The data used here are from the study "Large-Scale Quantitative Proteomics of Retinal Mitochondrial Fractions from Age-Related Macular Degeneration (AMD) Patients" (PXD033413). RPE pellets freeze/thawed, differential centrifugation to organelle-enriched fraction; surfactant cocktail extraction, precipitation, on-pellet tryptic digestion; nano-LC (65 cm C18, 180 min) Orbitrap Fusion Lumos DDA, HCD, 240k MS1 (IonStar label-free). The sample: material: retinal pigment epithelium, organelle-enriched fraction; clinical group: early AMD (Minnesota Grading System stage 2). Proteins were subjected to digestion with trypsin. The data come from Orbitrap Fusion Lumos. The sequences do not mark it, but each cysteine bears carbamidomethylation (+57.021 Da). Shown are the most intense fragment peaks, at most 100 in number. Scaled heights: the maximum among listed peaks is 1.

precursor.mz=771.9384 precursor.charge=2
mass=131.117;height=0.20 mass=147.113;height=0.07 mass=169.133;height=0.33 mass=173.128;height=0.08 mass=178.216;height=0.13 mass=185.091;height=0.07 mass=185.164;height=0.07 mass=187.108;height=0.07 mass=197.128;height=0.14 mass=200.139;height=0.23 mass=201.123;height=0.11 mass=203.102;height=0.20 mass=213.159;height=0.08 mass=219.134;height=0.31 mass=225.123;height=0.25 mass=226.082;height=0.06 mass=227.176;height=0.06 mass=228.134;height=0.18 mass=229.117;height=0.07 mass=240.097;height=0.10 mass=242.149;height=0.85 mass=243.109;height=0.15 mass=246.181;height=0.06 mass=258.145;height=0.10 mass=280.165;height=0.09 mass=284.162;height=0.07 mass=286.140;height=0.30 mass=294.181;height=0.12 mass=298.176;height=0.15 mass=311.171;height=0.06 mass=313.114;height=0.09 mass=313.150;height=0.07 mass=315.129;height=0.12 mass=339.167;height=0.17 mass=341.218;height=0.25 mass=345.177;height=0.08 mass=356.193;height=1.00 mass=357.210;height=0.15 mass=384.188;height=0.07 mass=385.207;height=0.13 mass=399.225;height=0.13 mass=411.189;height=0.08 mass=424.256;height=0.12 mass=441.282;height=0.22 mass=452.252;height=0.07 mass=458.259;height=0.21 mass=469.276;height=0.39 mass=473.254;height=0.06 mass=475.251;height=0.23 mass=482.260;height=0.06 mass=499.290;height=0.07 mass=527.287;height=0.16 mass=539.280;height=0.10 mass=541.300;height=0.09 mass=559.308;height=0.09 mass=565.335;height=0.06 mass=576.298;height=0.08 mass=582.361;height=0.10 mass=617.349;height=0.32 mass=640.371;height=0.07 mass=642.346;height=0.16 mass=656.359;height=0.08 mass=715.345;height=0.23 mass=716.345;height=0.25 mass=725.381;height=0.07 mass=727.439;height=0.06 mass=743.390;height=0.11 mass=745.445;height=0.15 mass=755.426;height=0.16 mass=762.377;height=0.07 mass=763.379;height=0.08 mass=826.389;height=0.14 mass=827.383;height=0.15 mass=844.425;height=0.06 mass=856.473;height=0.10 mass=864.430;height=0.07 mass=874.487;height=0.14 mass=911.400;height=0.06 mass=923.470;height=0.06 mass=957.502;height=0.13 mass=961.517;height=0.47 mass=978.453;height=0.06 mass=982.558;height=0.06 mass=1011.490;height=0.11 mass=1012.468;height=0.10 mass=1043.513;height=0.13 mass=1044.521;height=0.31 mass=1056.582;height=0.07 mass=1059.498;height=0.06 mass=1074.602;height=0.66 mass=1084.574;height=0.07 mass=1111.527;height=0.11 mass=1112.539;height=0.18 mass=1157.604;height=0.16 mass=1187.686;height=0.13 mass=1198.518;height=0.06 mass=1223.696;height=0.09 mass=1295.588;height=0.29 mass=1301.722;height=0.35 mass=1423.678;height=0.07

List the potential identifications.
IQNILSEKPTVTTV
Reliability: 99%
Competing matches: -

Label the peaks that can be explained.
201.12  y2-H2O
219.13  y2
225.12  b2-NH3
242.15  b2
280.17  int. PTV-H2O
298.18  int. PTV
339.17  b3-NH3
341.22  int. NIL
345.18  int. SEK
356.19  b3
399.23  int. PTVT
441.28  a4
452.25  b4-NH3
458.26  int. LSEK
469.28  b4
565.34  b5-NH3
582.36  b5
617.35  y6
727.44  y7-H2O
745.45  y7
856.47  y8-H2O
874.49  y8
961.52  y9
1056.58  y10-H2O
1074.60  y10
1187.69  y11
1223.70  b11
1301.72  y12

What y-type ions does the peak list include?
y2, y6, y7, y8, y9, y10, y11 and y12.

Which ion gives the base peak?
The signal at m/z 356.193 is annotated b3: the first 3 residues (IQN), charge 1+.

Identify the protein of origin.
Serum paraoxonase/arylesterase 2 (PON2, Q15165), residues 306 to 319.